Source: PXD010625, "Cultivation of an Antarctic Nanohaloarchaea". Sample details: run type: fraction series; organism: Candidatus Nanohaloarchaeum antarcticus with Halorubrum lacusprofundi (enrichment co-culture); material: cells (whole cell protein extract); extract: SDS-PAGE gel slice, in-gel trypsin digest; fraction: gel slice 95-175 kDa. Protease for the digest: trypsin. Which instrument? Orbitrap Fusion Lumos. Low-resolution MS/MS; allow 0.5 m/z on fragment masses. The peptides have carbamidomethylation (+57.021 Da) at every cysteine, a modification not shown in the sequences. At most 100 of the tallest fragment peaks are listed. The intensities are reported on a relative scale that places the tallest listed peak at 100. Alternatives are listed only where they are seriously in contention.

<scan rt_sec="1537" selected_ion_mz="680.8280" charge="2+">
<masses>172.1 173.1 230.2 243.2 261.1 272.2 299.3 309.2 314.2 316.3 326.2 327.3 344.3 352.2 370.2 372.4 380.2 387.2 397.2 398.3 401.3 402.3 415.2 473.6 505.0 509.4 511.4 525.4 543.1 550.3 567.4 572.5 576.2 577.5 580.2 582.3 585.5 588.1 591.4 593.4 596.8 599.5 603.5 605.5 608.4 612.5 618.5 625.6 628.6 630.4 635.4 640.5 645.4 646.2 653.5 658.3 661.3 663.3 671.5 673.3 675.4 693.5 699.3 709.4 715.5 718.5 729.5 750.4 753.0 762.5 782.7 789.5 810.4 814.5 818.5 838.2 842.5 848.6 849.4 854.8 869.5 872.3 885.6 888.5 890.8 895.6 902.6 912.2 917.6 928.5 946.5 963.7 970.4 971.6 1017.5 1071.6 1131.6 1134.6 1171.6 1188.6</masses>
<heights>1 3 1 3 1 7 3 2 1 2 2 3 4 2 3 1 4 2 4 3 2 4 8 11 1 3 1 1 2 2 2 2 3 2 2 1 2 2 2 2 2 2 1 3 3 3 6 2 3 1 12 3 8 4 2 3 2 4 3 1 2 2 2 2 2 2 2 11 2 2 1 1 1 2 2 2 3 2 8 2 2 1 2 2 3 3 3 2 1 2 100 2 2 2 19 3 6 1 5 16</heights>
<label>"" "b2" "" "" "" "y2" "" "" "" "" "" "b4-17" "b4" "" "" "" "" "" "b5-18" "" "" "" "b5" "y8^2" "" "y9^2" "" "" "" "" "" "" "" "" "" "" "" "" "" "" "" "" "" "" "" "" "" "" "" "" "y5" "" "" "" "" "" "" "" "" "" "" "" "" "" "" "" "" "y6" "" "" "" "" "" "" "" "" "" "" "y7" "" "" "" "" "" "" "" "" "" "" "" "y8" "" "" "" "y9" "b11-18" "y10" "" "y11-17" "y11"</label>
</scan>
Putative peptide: TAGNAPVDYAEPR [0.99]
PTMs: none; Monoisotopic mass: 1359.6419 Da; Mass error: -0.3 ppm; Matched intensity: 56%; Bonds covered: 8 of 12; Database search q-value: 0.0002